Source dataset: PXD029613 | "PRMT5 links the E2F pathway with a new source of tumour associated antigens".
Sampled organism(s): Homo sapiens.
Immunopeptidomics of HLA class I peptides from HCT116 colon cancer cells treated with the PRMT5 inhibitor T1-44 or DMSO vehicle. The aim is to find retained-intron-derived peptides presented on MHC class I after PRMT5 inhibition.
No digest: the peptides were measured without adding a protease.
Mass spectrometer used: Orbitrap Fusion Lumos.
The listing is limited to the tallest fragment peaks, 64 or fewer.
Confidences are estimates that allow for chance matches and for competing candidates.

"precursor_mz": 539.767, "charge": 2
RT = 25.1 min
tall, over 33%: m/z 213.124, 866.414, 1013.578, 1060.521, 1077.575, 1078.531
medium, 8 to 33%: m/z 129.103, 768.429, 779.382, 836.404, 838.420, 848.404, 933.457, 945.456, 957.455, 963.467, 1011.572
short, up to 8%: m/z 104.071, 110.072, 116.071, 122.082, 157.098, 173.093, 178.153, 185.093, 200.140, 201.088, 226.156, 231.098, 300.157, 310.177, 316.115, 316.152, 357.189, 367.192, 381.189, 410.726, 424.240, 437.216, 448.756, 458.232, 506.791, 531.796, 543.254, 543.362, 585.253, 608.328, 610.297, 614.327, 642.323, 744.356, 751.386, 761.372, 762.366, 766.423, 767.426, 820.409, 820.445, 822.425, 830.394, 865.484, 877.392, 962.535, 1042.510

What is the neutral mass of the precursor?
The m/z less the proton mass (1.00728), all multiplied by 2, is 1077.519 Da.

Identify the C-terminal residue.
It is proline (P).

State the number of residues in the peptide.
The peptide has 9 residues.

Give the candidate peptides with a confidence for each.
EEQRVHSPP (99%)

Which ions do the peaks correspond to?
{"b7": 866.41, "p": 1078.53, "y2": 213.12, "b6": 779.38, "b7-H2O": 848.40, "b8": 963.47, "a7": 838.42, "b8-H2O": 945.46, "y3": 300.16, "a6": 751.39, "b5": 642.32, "y1": 116.07, "b4": 543.25, "imm H": 110.07, "a5": 614.33, "y7++": 410.73, "b6-H2O": 761.37, "y7": 820.45, "y4": 437.22, "a2": 231.10, "b6-H2O++": 381.19}

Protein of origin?
Mini-chromosome maintenance complex-binding protein (MCMBP, Q9BTE3), residues 292 to 300.